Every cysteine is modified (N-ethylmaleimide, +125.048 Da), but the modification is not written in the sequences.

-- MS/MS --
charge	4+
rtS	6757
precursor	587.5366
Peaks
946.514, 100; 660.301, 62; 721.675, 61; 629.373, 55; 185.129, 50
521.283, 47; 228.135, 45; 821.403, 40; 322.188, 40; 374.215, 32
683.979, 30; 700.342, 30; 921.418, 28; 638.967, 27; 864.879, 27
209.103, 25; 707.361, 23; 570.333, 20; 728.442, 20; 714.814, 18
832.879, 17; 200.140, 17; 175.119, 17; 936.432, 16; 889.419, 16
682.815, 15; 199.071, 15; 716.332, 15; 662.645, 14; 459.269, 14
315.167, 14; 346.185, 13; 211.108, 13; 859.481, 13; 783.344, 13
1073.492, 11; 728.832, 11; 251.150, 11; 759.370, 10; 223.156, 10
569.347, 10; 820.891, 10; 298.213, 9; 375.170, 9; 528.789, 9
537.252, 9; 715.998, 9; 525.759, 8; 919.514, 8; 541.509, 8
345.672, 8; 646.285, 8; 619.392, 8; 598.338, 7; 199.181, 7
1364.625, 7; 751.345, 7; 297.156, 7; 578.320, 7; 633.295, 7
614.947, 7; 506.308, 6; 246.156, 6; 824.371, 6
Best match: AILAHIYHHAM[Oxidation]HDNWFQAR
Conf.: firm, 99%
Modified residues: oxidation on M11
Chemical formula: C107H151N33O26S
Bonds covered: 17 of 18
Source protein: Eukaryotic translation initiation factor 3 subunit C (eIF3c, A1ZAX1)
Residues: 534-552
Protein's organism: Drosophila melanogaster
Measured neutral mass: 2346.117 Da
Order not fixed by the main ion series: A10-M11
Peak assignments: y1 (175.119), y2 (246.156), y3 (374.215), y4 (521.283), y5 (707.361), y6 (821.403), y7 (936.432), y8 (1073.492), y8++ (537.252), y10++ (646.285), y11++ (714.814), y12++ (783.344), y13++ (864.879), y14++ (921.418), y15+++ (660.301), y16+++ (683.979), y17+++ (721.675), y17++++ (541.509), y18+++ (759.370), b2 (185.129), b3 (298.213), b5 (506.308), b6 (619.392), b8 (919.514), b9++ (528.789), b14++ (820.891), y5-NH3++ (345.672), y11-CH4SO (1364.625), y11-CH4SO++ (682.815), y12-CH4SO++ (751.345), y13-CH4SO++ (832.879), y14-CH4SO++ (889.419), int(AH) (209.103), int(HI-CO) (223.156), int(HI) (251.150), int(LAH) (322.188)

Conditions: The biological source of the sample is Drosophila melanogaster. S2R+ cells depleted by dsRNA over 6 days, MG132 for 6 h before RIPA lysis; SILAC heavy/light lysates mixed 1:1, in-gel trypsin digestion, C18 StageTips; LC-MS/MS on Q Exactive Plus, MaxQuant quantification. Conditions of this sample: strain: S2R+; material: cells; genotype: control knockdown (lacZ dsRNA). Protease for the digest: trypsin. Acquired on Q Exactive Plus with HCD.